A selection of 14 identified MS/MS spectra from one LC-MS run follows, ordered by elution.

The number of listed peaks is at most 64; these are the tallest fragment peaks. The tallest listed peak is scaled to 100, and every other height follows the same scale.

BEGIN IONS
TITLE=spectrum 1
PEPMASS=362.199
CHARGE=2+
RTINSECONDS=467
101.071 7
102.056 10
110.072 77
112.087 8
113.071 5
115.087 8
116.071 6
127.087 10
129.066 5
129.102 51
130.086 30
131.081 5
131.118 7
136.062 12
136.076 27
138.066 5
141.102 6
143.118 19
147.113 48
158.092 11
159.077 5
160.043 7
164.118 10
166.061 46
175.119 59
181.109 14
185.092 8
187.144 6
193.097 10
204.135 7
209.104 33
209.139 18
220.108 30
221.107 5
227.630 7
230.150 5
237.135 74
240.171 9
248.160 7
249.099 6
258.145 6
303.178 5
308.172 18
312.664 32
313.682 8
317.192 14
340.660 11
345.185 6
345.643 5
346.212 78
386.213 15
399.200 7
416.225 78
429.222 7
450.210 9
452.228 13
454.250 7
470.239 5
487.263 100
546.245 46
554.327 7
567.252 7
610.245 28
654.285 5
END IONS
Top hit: VHAPSGR
Certainty: 0.95
Assignments: 110.072: H immonium, 112.087: R-NH3 immonium, 158.092: y1-NH3+, 175.119: y1+, 209.139: a2+, 237.135: b2+, 308.172: b3+, 312.664: y6++, 399.200: y4-NH3+, 416.225: y4+, 470.239: y5-NH3+, 487.263: y5+

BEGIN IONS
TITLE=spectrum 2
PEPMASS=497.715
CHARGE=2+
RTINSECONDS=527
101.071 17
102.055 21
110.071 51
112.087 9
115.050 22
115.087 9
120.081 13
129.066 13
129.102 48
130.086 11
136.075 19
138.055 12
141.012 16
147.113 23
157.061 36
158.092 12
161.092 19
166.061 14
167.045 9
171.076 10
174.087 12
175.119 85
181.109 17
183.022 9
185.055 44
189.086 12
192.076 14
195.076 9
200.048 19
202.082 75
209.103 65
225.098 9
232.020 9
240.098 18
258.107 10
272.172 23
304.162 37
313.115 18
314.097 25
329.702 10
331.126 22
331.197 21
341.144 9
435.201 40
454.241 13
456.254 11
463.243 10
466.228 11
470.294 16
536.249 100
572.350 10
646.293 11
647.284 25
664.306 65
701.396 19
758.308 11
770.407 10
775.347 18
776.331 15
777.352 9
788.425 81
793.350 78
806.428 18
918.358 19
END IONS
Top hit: SNEQTMER
Certainty: 0.99
Assignments: 101.071: Q immonium, 102.055: E immonium, 112.087: R-NH3 immonium, 158.092: y1-NH3+, 174.087: a2+, 175.119: y1+, 185.055: b2-NH3+, 202.082: b2+, 240.098: int. EQ-H2O, 258.107: int. EQ, 304.162: y2+, 313.115: b3-H2O+, 314.097: b3-NH3+, 331.126: b3+, 435.201: y3+, 536.249: y4+, 646.293: y5-H2O+, 647.284: y5-NH3+, 664.306: y5+, 775.347: y6-H2O+, 793.350: y6+

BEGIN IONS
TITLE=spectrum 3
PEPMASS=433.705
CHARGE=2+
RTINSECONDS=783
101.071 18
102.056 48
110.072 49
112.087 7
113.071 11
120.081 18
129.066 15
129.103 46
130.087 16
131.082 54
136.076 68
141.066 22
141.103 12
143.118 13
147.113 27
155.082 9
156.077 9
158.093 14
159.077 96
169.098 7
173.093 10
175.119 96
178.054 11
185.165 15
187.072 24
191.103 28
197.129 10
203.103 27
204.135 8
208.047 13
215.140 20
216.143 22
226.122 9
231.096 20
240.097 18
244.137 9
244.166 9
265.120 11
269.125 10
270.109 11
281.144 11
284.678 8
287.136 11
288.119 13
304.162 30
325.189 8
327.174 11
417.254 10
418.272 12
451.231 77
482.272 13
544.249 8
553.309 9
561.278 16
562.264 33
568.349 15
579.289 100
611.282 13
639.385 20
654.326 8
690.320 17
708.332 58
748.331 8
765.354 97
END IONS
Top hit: TGEQFER
Certainty: 0.99
Assignments: 101.071: Q immonium, 102.056: E immonium, 112.087: R-NH3 immonium, 120.081: F immonium, 131.082: a2+, 141.066: b2-H2O+, 158.093: y1-NH3+, 159.077: b2+, 175.119: y1+, 187.072: int. GE, 270.109: b3-H2O+, 281.144: y4-H2O++, 287.136: y2-NH3+, 288.119: b3+, 304.162: y2+, 451.231: y3+, 561.278: y4-H2O+, 562.264: y4-NH3+, 579.289: y4+, 690.320: y5-H2O+, 708.332: y5+, 748.331: y6-NH3+, 765.354: y6+

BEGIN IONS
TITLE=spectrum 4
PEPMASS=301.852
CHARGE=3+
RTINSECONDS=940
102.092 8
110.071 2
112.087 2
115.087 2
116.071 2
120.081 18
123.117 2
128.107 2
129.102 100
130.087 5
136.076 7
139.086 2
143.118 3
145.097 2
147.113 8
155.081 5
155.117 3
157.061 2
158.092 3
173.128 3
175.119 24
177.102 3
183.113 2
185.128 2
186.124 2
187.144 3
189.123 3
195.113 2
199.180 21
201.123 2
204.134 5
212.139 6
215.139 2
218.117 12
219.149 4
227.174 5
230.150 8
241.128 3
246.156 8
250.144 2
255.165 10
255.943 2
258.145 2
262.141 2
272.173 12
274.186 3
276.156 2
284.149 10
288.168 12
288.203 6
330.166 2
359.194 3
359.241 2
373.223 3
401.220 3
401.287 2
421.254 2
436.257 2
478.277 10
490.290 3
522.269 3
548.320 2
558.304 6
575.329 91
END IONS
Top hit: VTKPGFVR
Certainty: 0.99
Assignments: 112.087: R-NH3 immonium, 120.081: F immonium, 158.092: y1-NH3+, 173.128: a2+, 175.119: y1+, 183.113: b2-H2O+, 201.123: b2+, 274.186: y2+, 288.168: y5++, 401.220: int. PGFV, 421.254: y3+, 478.277: y4+, 558.304: y5-NH3+, 575.329: y5+

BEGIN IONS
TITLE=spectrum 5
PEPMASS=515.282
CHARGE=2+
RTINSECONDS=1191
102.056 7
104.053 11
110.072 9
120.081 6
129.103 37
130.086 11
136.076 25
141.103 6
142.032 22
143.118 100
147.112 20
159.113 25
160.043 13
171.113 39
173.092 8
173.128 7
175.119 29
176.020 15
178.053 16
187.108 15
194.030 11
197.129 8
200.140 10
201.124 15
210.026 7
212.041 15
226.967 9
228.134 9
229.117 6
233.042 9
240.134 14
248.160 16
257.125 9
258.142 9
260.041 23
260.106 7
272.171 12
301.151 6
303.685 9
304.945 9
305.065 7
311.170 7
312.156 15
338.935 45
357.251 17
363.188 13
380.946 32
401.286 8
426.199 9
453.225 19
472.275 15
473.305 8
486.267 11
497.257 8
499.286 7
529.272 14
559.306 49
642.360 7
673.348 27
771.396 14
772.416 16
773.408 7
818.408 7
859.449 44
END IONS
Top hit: AVSVNPVDTK
Certainty: 0.99
Assignments: 129.103: y1-H2O+, 130.086: y1-NH3+, 143.118: a2+, 147.112: y1+, 171.113: b2+, 240.134: b3-H2O+, 248.160: y2+, 258.142: b3+, 301.151: int. SVN, 311.170: int. VNP, 312.156: int. PVD, 363.188: y3+, 426.199: int. NPVD, 559.306: y5+, 673.348: y6+, 772.416: y7+, 859.449: y8+

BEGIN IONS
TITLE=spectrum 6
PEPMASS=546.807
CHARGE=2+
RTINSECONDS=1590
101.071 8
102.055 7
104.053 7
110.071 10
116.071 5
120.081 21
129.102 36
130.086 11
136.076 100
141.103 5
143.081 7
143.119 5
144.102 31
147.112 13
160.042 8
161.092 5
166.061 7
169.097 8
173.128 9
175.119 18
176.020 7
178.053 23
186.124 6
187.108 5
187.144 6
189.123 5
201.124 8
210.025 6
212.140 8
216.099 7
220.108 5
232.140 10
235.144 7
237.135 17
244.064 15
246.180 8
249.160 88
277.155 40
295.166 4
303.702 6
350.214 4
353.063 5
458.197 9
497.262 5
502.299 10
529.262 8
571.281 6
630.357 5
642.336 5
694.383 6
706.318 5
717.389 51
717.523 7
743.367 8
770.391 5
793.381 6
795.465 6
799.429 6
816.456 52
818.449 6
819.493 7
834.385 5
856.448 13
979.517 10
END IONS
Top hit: LYVSQNQLK
Certainty: 0.99
Assignments: 101.071: Q immonium, 129.102: y1-H2O+, 130.086: y1-NH3+, 136.076: Y immonium, 147.112: y1+, 169.097: int. VS-H2O, 187.108: int. VS, 216.099: int. SQ, 249.160: a2+, 277.155: b2+, 458.197: int. SQNQ, 502.299: y4+, 630.357: y5+, 717.389: y6+, 799.429: y7-NH3+, 816.456: y7+, 979.517: y8+

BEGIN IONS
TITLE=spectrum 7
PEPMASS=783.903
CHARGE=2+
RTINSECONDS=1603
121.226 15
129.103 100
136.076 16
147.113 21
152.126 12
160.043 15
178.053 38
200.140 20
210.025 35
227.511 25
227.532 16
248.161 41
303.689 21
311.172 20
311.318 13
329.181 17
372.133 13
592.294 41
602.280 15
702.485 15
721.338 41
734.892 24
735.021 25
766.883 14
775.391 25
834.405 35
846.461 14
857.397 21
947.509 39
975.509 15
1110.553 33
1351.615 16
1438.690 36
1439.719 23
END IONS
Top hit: KAEQYLLENETTK
Certainty: 0.99
Assignments: 129.103: y1-H2O+, 136.076: Y immonium, 147.113: y1+, 200.140: b2+, 248.161: y2+, 311.172: b3-H2O+, 329.181: b3+, 592.294: y5+, 721.338: y6+, 775.391: prec-NH3++, 834.405: y7+, 846.461: b7+, 947.509: y8+, 975.509: b8+, 1110.553: y9+, 1438.690: y12+

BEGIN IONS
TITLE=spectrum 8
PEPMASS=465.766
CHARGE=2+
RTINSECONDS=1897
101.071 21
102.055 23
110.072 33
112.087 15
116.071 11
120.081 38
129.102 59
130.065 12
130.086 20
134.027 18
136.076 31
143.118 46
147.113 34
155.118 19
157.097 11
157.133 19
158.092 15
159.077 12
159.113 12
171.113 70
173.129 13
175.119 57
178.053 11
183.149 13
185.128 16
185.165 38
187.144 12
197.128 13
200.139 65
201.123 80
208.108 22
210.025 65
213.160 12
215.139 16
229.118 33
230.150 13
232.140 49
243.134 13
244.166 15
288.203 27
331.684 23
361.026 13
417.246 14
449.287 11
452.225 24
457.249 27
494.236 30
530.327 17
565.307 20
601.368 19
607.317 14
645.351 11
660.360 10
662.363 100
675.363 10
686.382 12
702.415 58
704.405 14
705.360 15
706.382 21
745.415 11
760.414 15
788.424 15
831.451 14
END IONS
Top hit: VETALELR
Certainty: 0.99
Assignments: 102.055: E immonium, 112.087: R-NH3 immonium, 158.092: y1-NH3+, 175.119: y1+, 201.123: a2+, 229.118: b2+, 288.203: y2+, 417.246: y3+, 457.249: prec-NH3++, 530.327: y4+, 601.368: y5+, 702.415: y6+, 831.451: y7+

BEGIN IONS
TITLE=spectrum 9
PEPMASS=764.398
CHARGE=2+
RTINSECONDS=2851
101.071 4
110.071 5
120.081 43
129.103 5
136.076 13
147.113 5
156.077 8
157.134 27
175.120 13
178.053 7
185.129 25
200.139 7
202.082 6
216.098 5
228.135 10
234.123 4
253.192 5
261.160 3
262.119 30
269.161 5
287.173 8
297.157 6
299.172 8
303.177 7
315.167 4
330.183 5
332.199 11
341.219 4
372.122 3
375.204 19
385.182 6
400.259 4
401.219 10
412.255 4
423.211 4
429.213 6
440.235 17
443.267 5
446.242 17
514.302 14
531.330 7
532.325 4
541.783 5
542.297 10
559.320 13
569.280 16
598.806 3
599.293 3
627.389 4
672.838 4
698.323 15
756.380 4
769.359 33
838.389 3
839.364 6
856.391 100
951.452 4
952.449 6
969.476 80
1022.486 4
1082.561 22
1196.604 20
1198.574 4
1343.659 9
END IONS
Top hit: ALFNLLSAEEHQR
Certainty: 0.99
Assignments: 101.071: Q immonium, 110.071: H immonium, 120.081: F immonium, 157.134: a2+, 175.120: y1+, 185.129: b2+, 200.139: int. NL-CO, 228.135: int. NL, 234.123: int. FN-CO, 261.160: int. LF, 262.119: int. FN, 303.177: y2+, 332.199: b3+, 341.219: int. NLL, 375.204: int. LFN, 385.182: y6++, 423.211: y3-NH3+, 429.213: b4-NH3+, 440.235: y3+, 446.242: b4+, 531.330: a5+, 541.783: y9++, 542.297: b5-NH3+, 559.320: b5+, 569.280: y4+, 598.806: y10++, 698.323: y5+, 769.359: y6+, 838.389: y7-H2O+, 839.364: y7-NH3+, 856.391: y7+, 952.449: y8-NH3+, 969.476: y8+, 1082.561: y9+, 1196.604: y10+, 1343.659: y11+

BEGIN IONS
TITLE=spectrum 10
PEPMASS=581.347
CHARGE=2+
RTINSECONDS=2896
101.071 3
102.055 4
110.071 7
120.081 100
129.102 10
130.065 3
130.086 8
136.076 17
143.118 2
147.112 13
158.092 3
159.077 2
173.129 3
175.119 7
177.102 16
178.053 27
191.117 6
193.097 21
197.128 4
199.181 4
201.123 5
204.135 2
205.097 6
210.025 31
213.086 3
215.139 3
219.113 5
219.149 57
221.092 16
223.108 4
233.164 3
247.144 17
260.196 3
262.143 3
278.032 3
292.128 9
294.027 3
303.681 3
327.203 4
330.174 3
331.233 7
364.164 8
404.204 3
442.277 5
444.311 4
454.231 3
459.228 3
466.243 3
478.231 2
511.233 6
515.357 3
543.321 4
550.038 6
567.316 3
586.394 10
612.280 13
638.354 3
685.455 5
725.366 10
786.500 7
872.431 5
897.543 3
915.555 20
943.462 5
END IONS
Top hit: FVETVAALALK
Certainty: 0.99
Assignments: 102.055: E immonium, 120.081: F immonium, 129.102: y1-H2O+, 130.086: y1-NH3+, 147.112: y1+, 173.129: int. TV-CO, 201.123: int. TV, 219.149: a2+, 247.144: b2+, 260.196: y2+, 327.203: int. AALA, 331.233: y3+, 444.311: y4+, 459.228: b4-H2O+, 515.357: y5+, 586.394: y6+, 685.455: y7+, 786.500: y8+, 897.543: y9-H2O+, 915.555: y9+

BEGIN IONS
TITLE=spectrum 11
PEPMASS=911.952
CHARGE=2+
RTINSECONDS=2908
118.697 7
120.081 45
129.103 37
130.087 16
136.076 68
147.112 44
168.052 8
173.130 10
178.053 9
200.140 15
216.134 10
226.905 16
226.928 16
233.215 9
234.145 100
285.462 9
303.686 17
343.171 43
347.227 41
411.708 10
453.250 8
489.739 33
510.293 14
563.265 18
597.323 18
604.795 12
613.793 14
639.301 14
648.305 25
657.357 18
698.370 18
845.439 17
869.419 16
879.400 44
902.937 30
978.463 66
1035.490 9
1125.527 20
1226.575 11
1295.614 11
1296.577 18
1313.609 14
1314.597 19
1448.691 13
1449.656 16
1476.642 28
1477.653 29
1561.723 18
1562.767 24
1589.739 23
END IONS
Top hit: RADGSGTSFVFTSYLSK
Certainty: 0.99
Assignments: 120.081: F immonium, 129.103: y1-H2O+, 130.087: y1-NH3+, 136.076: Y immonium, 147.112: y1+, 216.134: y2-H2O+, 234.145: y2+, 343.171: b3+, 347.227: y3+, 489.739: b10++, 510.293: y4+, 563.265: b11++, 597.323: y5+, 613.793: b12++, 648.305: b13-H2O++, 698.370: y6+, 845.439: y7+, 879.400: b9+, 902.937: prec-H2O++, 978.463: b10+, 1125.527: b11+, 1226.575: b12+, 1296.577: b13-NH3+, 1313.609: b13+, 1589.739: b15+

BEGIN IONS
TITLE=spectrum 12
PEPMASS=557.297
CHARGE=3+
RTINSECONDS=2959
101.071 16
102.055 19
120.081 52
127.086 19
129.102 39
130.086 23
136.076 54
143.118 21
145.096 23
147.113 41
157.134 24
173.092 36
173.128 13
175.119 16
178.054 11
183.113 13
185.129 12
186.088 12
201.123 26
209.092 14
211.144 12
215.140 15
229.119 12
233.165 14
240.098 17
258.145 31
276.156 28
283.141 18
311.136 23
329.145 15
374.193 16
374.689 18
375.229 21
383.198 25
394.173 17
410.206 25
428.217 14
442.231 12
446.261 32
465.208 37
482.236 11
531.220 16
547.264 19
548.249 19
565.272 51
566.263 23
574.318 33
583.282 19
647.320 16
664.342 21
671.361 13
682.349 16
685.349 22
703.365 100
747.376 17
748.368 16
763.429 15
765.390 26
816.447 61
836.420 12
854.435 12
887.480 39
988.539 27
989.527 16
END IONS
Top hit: QPANATVATIEQAVEK
Certainty: 0.98
Assignments: 101.071: a1+, 102.055: E immonium, 129.102: y1-H2O+, 130.086: y1-NH3+, 145.096: int. AT-CO, 147.113: y1+, 173.092: int. AT, 173.128: int. TV-CO, 183.113: int. TV-H2O, 186.088: int. AN, 201.123: int. TV, 209.092: b2-NH3+, 215.140: int. TI, 229.119: int. VE, 258.145: y2-H2O+, 276.156: y2+, 283.141: int. PAN, 311.136: int. EQA-H2O, 329.145: int. EQA, 375.229: y3+, 394.173: b4-NH3+, 428.217: int. EQAV, 442.231: int. IEQA, 446.261: y4+, 465.208: b5-NH3+, 482.236: b5+, 565.272: b6-H2O+, 566.263: b6-NH3+, 574.318: y5+, 583.282: b6+, 664.342: b7-H2O+, 682.349: b7+, 685.349: y6-H2O+, 703.365: y6+, 816.447: y7+, 836.420: b9-H2O+, 854.435: b9+, 988.539: y9+

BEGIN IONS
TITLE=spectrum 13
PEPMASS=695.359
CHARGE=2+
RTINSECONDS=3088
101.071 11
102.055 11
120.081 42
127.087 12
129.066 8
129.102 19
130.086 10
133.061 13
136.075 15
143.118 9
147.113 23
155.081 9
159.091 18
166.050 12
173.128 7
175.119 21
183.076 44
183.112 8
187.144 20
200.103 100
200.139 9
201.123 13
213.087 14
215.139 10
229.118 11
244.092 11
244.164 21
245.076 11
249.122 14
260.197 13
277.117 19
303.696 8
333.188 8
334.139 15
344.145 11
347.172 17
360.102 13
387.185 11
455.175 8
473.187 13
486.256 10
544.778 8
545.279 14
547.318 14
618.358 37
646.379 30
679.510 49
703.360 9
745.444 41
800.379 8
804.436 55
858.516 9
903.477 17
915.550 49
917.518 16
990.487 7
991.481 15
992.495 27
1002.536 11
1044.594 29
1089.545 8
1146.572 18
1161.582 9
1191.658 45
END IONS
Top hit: LDDELWATLSAR
Certainty: 0.90
Assignments: 102.055: E immonium, 159.091: W immonium, 175.119: y1+, 201.123: a2+, 229.118: b2+, 333.188: y3+, 344.145: b3+, 455.175: b4-H2O+, 473.187: b4+, 547.318: y5+, 618.358: y6+, 804.436: y7+, 917.518: y8+, 1161.582: y10+

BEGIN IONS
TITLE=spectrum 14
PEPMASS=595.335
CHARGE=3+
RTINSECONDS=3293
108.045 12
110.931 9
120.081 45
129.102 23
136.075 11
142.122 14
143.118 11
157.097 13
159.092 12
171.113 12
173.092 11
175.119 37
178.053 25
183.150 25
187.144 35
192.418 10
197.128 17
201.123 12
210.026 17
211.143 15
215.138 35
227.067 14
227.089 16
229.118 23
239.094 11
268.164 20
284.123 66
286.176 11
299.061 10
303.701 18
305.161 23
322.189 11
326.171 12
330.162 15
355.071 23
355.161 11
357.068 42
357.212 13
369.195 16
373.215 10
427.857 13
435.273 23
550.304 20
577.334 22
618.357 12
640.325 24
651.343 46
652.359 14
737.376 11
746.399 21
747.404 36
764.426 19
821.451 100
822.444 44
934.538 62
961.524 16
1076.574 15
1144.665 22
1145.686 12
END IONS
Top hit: ITAAPADPILGLTDIFR
Certainty: 0.99
Assignments: 120.081: F immonium, 143.118: int. LG-CO, 171.113: int. LG, 173.092: int. TA, 175.119: y1+, 183.150: int. PI-CO, 187.144: a2+, 197.128: b2-H2O+, 201.123: int. DI-CO, 211.143: int. PI, 215.138: b2+, 229.118: int. DI, 268.164: b3-H2O+, 284.123: int. PAD, 286.176: b3+, 305.161: y2-NH3+, 322.189: y2+, 326.171: y5++, 355.161: int. APAD, 357.212: b4+, 435.273: y3+, 550.304: y4+, 640.325: b7+, 651.343: y5+, 737.376: b8+, 747.404: y6-NH3+, 764.426: y6+, 821.451: y7+, 934.538: y8+, 1144.665: y10+

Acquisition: For digestion, trypsin was used. Measurements were performed with Q Exactive as the instrument.